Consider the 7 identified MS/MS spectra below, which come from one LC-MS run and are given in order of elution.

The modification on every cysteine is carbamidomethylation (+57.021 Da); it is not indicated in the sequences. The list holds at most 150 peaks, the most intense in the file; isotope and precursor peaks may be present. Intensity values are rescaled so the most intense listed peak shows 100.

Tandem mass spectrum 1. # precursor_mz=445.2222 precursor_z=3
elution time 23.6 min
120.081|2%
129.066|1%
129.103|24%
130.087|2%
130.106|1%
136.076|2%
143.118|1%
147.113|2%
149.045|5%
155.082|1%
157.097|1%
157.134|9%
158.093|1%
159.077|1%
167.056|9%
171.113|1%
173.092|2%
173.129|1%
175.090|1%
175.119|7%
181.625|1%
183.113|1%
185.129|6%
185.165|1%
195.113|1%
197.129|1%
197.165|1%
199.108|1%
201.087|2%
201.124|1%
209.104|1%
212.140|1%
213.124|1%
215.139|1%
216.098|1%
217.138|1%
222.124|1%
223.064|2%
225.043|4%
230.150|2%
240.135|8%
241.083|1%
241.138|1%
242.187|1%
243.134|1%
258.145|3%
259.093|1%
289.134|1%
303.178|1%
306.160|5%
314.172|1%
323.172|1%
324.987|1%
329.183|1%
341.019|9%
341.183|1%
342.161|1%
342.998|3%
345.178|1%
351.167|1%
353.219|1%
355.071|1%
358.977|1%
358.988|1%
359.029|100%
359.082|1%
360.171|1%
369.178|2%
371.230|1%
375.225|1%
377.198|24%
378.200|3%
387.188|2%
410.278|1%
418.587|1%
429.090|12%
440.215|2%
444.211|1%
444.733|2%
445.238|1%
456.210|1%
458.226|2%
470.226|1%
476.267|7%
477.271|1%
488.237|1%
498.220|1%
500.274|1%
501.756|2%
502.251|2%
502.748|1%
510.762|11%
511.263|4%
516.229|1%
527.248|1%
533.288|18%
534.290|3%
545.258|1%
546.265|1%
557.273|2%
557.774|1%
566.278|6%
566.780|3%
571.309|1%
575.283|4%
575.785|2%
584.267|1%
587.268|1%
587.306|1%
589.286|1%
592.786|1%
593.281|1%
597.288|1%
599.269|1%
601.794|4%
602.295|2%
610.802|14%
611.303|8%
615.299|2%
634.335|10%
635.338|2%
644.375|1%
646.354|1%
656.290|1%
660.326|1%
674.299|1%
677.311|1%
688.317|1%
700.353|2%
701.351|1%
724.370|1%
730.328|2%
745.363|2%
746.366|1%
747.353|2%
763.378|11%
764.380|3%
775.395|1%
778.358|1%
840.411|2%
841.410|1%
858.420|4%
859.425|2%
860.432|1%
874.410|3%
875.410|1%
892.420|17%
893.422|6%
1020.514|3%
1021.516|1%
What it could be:
1. KLEEDDQTKDI (prob. 90%)
Modified residues: none
Theoretical neutral mass: 1332.6409 Da
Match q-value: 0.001
Neutral mass: 1332.645 Da
Peak labels: 375.23: y3 +KDI, 242.19: b2 +KL, 371.23: b3 +E, 500.27: b4 +E, 615.30: b5 +D, 730.33: b6 +D, 587.31: y5-NH3, 353.22: b3-H2O, 597.29: b5-H2O
Further peaks fit a co-eluting peptide: LAEKEETGVAMR [z=3] - 175.12: y1, 185.13: b2, 306.16: y2, 314.17: b3, 377.20: y3, 476.27: y4, 533.29: y5, 571.31: b5, 634.34: y6, 700.35: b6, 763.38: y7, 858.42: b8, 892.42: y8, 1020.51: y9

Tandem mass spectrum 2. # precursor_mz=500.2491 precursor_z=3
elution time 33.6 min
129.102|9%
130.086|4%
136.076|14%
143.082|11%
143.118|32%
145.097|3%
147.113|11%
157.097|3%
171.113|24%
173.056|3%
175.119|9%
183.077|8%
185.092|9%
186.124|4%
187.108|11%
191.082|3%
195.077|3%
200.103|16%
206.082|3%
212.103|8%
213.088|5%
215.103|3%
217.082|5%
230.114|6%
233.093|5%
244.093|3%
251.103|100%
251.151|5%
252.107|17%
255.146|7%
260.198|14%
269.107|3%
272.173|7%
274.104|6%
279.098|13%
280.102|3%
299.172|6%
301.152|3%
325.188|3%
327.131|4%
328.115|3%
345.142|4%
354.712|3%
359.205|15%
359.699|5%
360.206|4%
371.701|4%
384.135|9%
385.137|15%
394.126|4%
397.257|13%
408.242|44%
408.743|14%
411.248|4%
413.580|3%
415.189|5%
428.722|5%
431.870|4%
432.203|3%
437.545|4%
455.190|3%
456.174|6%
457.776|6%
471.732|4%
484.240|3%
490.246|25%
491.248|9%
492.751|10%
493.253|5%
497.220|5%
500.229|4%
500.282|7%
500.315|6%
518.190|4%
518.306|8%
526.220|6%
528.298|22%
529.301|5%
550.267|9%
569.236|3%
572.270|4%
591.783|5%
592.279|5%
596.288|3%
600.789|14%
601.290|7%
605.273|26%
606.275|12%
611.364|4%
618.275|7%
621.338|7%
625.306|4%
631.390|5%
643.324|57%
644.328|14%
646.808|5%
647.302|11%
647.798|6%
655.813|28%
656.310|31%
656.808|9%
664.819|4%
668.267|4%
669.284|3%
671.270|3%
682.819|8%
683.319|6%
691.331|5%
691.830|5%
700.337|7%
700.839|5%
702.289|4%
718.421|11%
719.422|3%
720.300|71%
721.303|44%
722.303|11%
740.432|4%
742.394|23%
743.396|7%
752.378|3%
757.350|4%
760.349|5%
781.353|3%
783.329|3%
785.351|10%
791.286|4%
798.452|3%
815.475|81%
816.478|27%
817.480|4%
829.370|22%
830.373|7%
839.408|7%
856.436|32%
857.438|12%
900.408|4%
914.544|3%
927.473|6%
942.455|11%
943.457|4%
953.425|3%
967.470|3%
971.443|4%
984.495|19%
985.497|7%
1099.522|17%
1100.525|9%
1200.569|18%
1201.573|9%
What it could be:
1. VAQTDGANVDMHLK (prob. 99%)
Modified residues: none
Theoretical neutral mass: 1497.7246 Da
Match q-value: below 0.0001
Neutral mass: 1497.725 Da
Peak labels: 147.11: y1 +K, 260.20: y2 +L, 397.26: y3 +H, 528.30: y4 +M, 643.32: y5 +D, 742.39: y6 +V, 371.70: y6++, 856.44: y7 +N, 428.72: y7++, 927.47: y8 +A, 984.50: y9 +G, 492.75: y9++, 1099.52: y10 +D, 550.27: y10++, 1200.57: y11 +T, 600.79: y11++, 664.82: y12++ +Q, 700.34: y13++ +A, 171.11: b2 +VA, 299.17: b3 +Q, 572.27: b6 +TDG, 757.35: b8 +AN, 971.44: b10 +VD, 129.10: y1-H2O, 130.09: y1-NH3, 839.41: y7-NH3, 967.47: y9-NH3, 484.24: y9-NH3++, 591.78: y11-H2O++, 592.28: y11-NH3++, 655.81: y12-H2O++, 656.31: y12-NH3++, 691.33: y13-H2O++, 691.83: y13-NH3++, 143.12: a2, 943.46: a10, 244.09: int(DGA), 274.10: int(TDG), 301.15: int(AQT), 327.13: int(QTD-H2O), 345.14: int(QTD), 384.14: int(DMH), 497.22: int(DMHL), 493.25: y9++ M+1, 529.30: y4 M+1, 601.29: y11++ M+1, 644.33: y5 M+1, 656.81: y12-NH3++ M+1, 700.84: y13++ M+1, 743.40: y6 M+1, 857.44: y7 M+1, 985.50: y9 M+1, 1100.53: y10 M+1, 1201.57: y11 M+1
Further peaks fit a co-eluting peptide: DYDDMSPR [z=2] - 175.12: y1, 272.17: y2, 279.10: b2, 359.21: y3, 394.13: b3, 490.25: y4, 605.27: y5, 720.30: y6

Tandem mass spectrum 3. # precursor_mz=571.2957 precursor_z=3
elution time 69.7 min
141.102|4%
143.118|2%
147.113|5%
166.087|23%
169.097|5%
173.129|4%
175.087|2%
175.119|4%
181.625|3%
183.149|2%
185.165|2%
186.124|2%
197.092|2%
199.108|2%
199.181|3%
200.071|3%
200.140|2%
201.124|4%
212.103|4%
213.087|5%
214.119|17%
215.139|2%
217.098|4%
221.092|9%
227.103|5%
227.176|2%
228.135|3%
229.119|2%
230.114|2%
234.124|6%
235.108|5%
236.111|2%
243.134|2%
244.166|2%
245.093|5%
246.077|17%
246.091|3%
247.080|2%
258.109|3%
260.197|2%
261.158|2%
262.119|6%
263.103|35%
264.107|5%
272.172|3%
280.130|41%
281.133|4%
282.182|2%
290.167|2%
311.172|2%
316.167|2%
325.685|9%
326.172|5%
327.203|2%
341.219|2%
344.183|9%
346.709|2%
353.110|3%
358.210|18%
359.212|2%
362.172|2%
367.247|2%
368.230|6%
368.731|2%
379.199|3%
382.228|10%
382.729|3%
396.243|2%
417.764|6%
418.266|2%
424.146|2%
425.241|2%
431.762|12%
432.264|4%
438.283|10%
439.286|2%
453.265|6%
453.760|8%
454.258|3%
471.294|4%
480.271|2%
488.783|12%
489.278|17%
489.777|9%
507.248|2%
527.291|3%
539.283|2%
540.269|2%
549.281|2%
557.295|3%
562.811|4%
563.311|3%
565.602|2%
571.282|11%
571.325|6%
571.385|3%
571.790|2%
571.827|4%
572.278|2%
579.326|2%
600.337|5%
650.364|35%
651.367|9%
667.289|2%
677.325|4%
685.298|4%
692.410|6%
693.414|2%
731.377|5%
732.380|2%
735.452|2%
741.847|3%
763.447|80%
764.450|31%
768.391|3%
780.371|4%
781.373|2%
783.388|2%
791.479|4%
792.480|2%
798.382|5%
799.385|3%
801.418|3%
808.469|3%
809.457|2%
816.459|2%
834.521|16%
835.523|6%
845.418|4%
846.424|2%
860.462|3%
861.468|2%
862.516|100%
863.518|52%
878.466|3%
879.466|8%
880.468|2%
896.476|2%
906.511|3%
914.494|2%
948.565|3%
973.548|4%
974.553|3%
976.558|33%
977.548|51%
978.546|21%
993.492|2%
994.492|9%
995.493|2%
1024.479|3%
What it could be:
1. VNIETPNVNMEIPGGK (prob. 90%)
Modified residues: none
Theoretical neutral mass: 1710.8611 Da
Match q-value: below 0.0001
Neutral mass: 1710.865 Da
Peak labels: 147.11: y1 +K, 261.16: y3 +GG, 358.21: y4 +P, 471.29: y5 +I, 600.34: y6 +E, 731.38: y7 +M, 845.42: y8 +N, 214.12: b2 +VN, 327.20: b3 +I, 557.30: b5 +ET, 768.39: b7 +PN, 197.09: b2-NH3, 539.28: b5-H2O, 540.27: b5-NH3, 186.12: a2, 359.21: y4 M+1, 732.38: y7 M+1, 846.42: y8 M+1
Further peaks fit a co-eluting peptide: SLMDHTIPEV [z=2] - 201.12: b2, 344.18: y3, 685.30: b6, 798.38: b7, 1024.48: b9

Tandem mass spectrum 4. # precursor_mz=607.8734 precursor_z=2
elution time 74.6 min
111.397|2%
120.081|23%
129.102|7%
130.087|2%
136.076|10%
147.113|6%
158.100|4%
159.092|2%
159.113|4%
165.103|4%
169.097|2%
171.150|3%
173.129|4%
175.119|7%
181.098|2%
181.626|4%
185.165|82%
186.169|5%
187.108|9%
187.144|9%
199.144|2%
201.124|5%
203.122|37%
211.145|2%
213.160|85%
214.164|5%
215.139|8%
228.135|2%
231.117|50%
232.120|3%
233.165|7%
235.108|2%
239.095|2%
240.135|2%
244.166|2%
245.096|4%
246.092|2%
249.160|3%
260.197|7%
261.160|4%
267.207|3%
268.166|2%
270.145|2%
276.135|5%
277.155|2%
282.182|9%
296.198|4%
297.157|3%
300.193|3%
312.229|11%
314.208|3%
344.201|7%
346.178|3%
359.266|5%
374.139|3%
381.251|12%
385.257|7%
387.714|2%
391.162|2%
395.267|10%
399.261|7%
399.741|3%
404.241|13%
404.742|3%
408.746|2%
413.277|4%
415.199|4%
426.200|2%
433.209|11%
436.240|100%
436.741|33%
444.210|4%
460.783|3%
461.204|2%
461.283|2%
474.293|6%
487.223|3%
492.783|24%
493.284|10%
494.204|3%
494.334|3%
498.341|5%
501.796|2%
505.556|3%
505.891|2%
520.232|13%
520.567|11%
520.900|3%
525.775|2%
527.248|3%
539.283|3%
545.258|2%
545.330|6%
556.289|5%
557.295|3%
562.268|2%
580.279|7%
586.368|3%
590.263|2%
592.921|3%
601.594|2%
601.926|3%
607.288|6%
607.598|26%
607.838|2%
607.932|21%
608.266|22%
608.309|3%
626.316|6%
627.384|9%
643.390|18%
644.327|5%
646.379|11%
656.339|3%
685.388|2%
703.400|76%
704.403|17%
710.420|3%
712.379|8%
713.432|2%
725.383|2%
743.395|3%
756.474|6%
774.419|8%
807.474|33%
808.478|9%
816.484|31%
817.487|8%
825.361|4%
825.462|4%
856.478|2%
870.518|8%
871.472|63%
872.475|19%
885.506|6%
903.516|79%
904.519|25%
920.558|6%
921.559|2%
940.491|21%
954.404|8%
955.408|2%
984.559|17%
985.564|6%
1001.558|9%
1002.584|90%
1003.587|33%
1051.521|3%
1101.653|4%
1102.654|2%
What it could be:
1. LVVSLGTADVLK (prob. 99%)
Modified residues: none
Theoretical neutral mass: 1213.7282 Da
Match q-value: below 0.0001
Neutral mass: 1213.732 Da
Peak labels: 147.11: y1 +K, 260.20: y2 +L, 359.27: y3 +V, 474.29: y4 +D, 545.33: y5 +A, 646.38: y6 +T, 703.40: y7 +G, 816.48: y8 +L, 408.75: y8++, 903.52: y9 +S, 1002.58: y10 +V, 501.80: y10++, 1101.65: y11 +V, 213.16: b2 +LV, 312.23: b3 +V, 399.26: b4 +S, 856.48: b9, 129.10: y1-H2O, 130.09: y1-NH3, 685.39: y7-H2O, 399.74: y8-H2O++, 885.51: y9-H2O, 381.25: b4-H2O, 494.33: b5-H2O, 185.17: a2, 159.11: int(VS-CO), 169.10: int(VS-H2O), 171.15: int(VV-CO), 173.13: int(SL-CO), 187.11: int(VS), 199.14: int(VV), 201.12: int(SL), 282.18: int(VSL-H2O), 300.19: int(VSL), 186.17: a2 M+1, 214.16: b2 M+1, 704.40: y7 M+1, 817.49: y8 M+1, 904.52: y9 M+1, 1003.59: y10 M+1, 1102.65: y11 M+1
Further peaks fit a co-eluting peptide: MVLPM[Oxidation]ELPIR [z=2] - 175.12: y1, 231.12: b2, 344.20: b3, 385.26: y3, 498.34: y4, 627.38: y5, 774.42: y6, 871.47: y7, 984.56: y8

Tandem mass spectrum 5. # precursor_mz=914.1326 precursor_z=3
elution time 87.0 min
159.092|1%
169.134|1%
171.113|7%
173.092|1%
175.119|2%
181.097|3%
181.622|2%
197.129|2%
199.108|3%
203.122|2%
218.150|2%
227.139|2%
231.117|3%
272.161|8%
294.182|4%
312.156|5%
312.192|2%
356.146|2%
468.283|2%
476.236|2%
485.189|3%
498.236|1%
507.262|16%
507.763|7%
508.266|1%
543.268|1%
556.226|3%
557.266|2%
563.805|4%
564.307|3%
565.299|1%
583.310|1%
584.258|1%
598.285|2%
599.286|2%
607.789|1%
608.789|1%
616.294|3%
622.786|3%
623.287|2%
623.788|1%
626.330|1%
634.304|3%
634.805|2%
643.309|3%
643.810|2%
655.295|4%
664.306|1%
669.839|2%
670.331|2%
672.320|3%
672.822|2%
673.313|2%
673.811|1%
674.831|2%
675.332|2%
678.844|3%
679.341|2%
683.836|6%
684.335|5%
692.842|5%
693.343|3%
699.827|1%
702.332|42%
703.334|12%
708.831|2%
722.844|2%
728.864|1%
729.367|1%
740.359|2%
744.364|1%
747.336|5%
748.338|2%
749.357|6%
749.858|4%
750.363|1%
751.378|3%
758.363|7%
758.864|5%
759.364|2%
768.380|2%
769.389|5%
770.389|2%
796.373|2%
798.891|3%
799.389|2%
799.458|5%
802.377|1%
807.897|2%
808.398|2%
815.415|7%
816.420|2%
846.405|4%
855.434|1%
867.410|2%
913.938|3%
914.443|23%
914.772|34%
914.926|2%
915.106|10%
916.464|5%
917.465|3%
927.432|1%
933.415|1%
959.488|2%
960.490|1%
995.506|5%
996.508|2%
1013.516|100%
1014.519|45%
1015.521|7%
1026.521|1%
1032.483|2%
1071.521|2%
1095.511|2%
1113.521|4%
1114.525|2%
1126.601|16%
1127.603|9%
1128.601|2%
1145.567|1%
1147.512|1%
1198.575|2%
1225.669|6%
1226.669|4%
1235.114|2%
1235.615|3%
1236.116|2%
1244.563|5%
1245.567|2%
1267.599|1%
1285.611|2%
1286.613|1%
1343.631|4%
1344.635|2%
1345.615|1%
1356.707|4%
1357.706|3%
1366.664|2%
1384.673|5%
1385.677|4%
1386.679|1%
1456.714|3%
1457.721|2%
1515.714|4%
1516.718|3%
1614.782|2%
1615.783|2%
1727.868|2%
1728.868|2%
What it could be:
1. VATPVDWKEGDSVMVLPTIPEEEAK (prob. 99%)
Modified residues: none
Theoretical neutral mass: 2739.3677 Da
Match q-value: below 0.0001
Neutral mass: 2739.376 Da
Peak labels: 218.15: y2 +AK, 476.24: y4 +EE, 702.33: y6 +PE, 815.42: y7 +I, 916.46: y8 +T, 1013.52: y9 +P, 507.26: y9++, 1126.60: y10 +L, 563.81: y10++, 1225.67: y11 +V, 1356.71: y12 +M, 1235.11: y22++, 171.11: b2 +VA, 272.16: b3 +T, 468.28: b5 +PV, 583.31: b6 +D, 769.39: b7 +W, 1026.52: b9 +KE, 1198.58: b11 +GD, 1285.61: b12 +S, 643.31: b12++, 1384.67: b13 +V, 692.84: b13++, 1515.71: b14 +M, 758.36: b14++, 1614.78: b15 +V, 807.90: b15++, 1727.87: b16 +L, 995.51: y9-H2O, 565.30: b6-H2O, 751.38: b7-H2O, 1267.60: b12-H2O, 634.30: b12-H2O++, 1366.66: b13-H2O, 683.84: b13-H2O++, 749.36: b14-H2O++, 798.89: b15-H2O++, 855.43: b16-H2O++, 169.13: int(PV-CO), 173.09: int(AT), 181.10: int(TP-H2O), 197.13: int(PV), 199.11: int(TP), 203.12: int(VM-CO), 231.12: int(VM), 294.18: int(LPT-H2O), 312.16: int(PVD), 312.19: int(LPT), 356.15: int(PEE), 485.19: int(PEEE), 498.24: int(PVDW), 556.23: int(PEEEA), 626.33: int(PVDWK), 159.09: immonium W, 507.76: y9++ M+1, 508.27: y9++ M+2, 564.31: y10++ M+1, 634.81: b12-H2O++ M+1, 643.81: b12++ M+1, 684.34: b13-H2O++ M+1, 693.34: b13++ M+1, 703.33: y6 M+1, 749.86: b14-H2O++ M+1, 750.36: b14-H2O++ M+2, 758.86: b14++ M+1, 759.36: b14++ M+2, 770.39: b7 M+1, 799.39: b15-H2O++ M+1, 808.40: b15++ M+1, 816.42: y7 M+1, 917.47: y8 M+1, 996.51: y9-H2O M+1, 1014.52: y9 M+1, 1015.52: y9 M+2, 1127.60: y10 M+1, 1128.60: y10 M+2, 1226.67: y11 M+1, 1235.62: y22++ M+1, 1236.12: y22++ M+2, 1286.61: b12 M+1, 1357.71: y12 M+1, 1385.68: b13 M+1, 1386.68: b13 M+2, 1516.72: b14 M+1, 1615.78: b15 M+1, 1728.87: b16 M+1

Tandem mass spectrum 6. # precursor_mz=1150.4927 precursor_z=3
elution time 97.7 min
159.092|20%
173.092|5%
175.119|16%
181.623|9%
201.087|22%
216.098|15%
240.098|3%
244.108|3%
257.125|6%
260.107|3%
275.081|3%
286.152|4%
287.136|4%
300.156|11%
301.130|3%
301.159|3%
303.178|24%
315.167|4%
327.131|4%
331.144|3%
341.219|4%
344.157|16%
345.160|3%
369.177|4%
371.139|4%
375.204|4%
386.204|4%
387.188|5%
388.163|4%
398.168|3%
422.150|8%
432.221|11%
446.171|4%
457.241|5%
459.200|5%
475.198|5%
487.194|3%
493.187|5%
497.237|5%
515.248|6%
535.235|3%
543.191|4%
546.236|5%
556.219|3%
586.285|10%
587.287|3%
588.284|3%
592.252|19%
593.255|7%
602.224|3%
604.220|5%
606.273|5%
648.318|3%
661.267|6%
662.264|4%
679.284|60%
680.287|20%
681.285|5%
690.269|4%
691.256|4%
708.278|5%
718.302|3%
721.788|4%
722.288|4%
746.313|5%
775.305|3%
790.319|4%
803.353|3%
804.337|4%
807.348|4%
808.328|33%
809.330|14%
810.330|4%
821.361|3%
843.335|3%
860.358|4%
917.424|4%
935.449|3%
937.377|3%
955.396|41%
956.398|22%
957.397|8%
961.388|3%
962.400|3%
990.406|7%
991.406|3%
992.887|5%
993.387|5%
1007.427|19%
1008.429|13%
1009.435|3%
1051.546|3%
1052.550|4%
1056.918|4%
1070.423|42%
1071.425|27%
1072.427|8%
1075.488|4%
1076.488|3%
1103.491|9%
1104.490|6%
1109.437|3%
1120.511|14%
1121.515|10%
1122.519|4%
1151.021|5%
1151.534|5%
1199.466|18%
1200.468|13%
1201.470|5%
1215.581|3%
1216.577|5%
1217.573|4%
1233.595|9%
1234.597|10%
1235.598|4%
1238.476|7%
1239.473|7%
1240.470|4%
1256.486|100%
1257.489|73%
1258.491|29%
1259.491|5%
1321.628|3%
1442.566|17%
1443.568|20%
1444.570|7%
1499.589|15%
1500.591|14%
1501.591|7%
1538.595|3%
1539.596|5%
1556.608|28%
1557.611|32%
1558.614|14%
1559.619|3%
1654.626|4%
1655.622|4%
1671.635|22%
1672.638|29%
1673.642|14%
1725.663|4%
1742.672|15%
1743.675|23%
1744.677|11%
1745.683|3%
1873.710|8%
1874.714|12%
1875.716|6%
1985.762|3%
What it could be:
1. AEVSQACNFLLSQQMADGGWGEDFESCEQR (prob. 99%)
Modified residues: only the fixed ones
Theoretical neutral mass: 3448.4395 Da
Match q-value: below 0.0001
Neutral mass: 3448.456 Da
Peak labels: 175.12: y1 +R, 303.18: y2 +Q, 432.22: y3 +E, 592.25: y4 +C, 679.28: y5 +S, 808.33: y6 +E, 955.40: y7 +F, 1070.42: y8 +D, 1199.47: y9 +E, 1256.49: y10 +G, 1442.57: y11 +W, 721.79: y11++, 1499.59: y12 +G, 1556.61: y13 +G, 1671.64: y14 +D, 1742.67: y15 +A, 1873.71: y16 +M, 201.09: b2 +AE, 300.16: b3 +V, 387.19: b4 +S, 515.25: b5 +Q, 586.29: b6 +A, 746.31: b7 +C, 860.36: b8 +N, 1007.43: b9 +F, 1120.51: b10 +L, 1233.60: b11 +L, 286.15: y2-NH3, 331.14: y5-H2O++, 790.32: y6-H2O, 1238.48: y10-H2O, 1538.60: y13-H2O, 1539.60: y13-NH3, 1725.66: y15-NH3, 369.18: b4-H2O, 497.24: b5-H2O, 843.34: b8-NH3, 990.41: b9-NH3, 1103.49: b10-NH3, 1215.58: b11-H2O, 1216.58: b11-NH3, 173.09: a2, 216.10: int(SQ), 244.11: int(GW), 257.13: int(QQ), 260.11: int(QM), 275.08: int(CN), 287.14: int(SQA), 301.13: int(GGW), 315.17: int(VSQ), 344.16: int(SQQ), 375.20: int(NFL), 386.20: int(VSQA), 388.16: int(QQM), 422.15: int(CNF), 446.17: int(QMAD), 457.24: int(LSQQ), 459.20: int(QQMA), 475.20: int(SQQM), 493.19: int(ACNF), 535.24: int(CNFL), 159.09: immonium W, 301.16: b3 M+1, 345.16: int(SQQ) M+1, 587.29: b6 M+1, 593.26: y4 M+1, 680.29: y5 M+1, 681.29: y5 M+2, 722.29: y11++ M+1, 809.33: y6 M+1, 810.33: y6 M+2, 956.40: y7 M+1, 957.40: y7 M+2, 991.41: b9-NH3 M+1, 1008.43: b9 M+1, 1009.44: b9 M+2, 1071.43: y8 M+1, 1072.43: y8 M+2, 1104.49: b10-NH3 M+1, 1121.52: b10 M+1, 1122.52: b10 M+2, 1200.47: y9 M+1, 1201.47: y9 M+2, 1217.57: b11-NH3 M+1, 1234.60: b11 M+1, 1235.60: b11 M+2, 1239.47: y10-H2O M+1, 1240.47: y10-H2O M+2, 1257.49: y10 M+1, 1258.49: y10 M+2, 1259.49: y10 M+3, 1443.57: y11 M+1, 1444.57: y11 M+2, 1500.59: y12 M+1, 1501.59: y12 M+2, 1557.61: y13 M+1, 1558.61: y13 M+2, 1559.62: y13 M+3, 1672.64: y14 M+1, 1673.64: y14 M+2, 1743.68: y15 M+1, 1744.68: y15 M+2, 1745.68: y15 M+3, 1874.71: y16 M+1, 1875.72: y16 M+2

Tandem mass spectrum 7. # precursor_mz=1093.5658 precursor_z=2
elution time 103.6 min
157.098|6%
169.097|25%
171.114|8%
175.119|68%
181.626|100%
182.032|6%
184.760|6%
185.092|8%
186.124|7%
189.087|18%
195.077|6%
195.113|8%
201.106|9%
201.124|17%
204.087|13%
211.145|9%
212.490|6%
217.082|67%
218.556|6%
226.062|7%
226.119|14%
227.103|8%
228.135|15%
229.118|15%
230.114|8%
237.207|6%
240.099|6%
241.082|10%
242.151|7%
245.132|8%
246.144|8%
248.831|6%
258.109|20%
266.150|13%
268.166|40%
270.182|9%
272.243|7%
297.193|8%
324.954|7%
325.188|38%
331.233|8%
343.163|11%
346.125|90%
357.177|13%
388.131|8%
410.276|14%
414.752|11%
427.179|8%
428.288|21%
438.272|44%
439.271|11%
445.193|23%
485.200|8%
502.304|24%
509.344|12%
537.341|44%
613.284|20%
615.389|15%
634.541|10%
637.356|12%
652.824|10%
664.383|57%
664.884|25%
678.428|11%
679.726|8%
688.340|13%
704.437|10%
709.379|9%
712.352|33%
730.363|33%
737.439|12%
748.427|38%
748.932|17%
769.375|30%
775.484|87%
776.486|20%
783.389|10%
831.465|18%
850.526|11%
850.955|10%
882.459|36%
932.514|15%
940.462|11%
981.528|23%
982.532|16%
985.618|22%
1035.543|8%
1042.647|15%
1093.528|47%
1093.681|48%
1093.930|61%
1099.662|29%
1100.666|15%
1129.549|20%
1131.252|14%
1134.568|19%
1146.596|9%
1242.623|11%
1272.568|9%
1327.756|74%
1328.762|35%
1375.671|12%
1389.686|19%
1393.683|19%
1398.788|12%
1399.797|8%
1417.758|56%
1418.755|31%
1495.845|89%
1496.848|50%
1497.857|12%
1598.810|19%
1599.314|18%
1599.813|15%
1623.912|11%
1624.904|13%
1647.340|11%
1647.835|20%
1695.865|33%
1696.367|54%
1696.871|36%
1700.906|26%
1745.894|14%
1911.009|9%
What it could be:
1. DLQEPSVPDSDVSIYLPALK (prob. 90%)
Modified residues: none
Theoretical neutral mass: 2185.1154 Da
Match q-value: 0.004
Neutral mass: 2185.117 Da
Peak labels: 331.23: y3 +ALK, 428.29: y4 +P, 704.44: y6 +YL, 1417.76: y13, 709.38: y13++, 1700.91: y16 +PSV, 850.96: y16++, 229.12: b2 +DL, 357.18: b3 +Q, 769.38: b7, 410.28: y4-H2O, 985.62: y9-H2O, 201.12: a2, 1418.76: y13 M+1
Further peaks fit a co-eluting peptide: NLDVGANIFIGNLDPEIDEK [z=2] - 228.14: b2, 343.16: b3, 730.36: y6, 1242.62: y11, 1389.69: y12

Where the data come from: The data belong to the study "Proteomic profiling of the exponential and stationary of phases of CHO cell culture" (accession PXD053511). Origin (species): Cricetulus griseus. Cells treated briefly with cycloheximide, pelleted, RIPA lysis with sonication, semi-automated SP3 tryptic digestion; nano-LC C18 (50 cm PepMap) 140 min gradient, Orbitrap Eclipse positive-mode DDA with HCD, Orbitrap MS2. Conditions of this sample: strain: CHO-K1GS (non-antibody producing); material: cell pellet; medium: CD FortiCHO with 4 mM L-glutamine; treatment: cycloheximide before harvest; dose: 100 µg/ml for 5 min; time: 96 h (exponential phase). Enzyme used for proteolysis: trypsin. Instrument: Orbitrap Eclipse (fragmentation by HCD).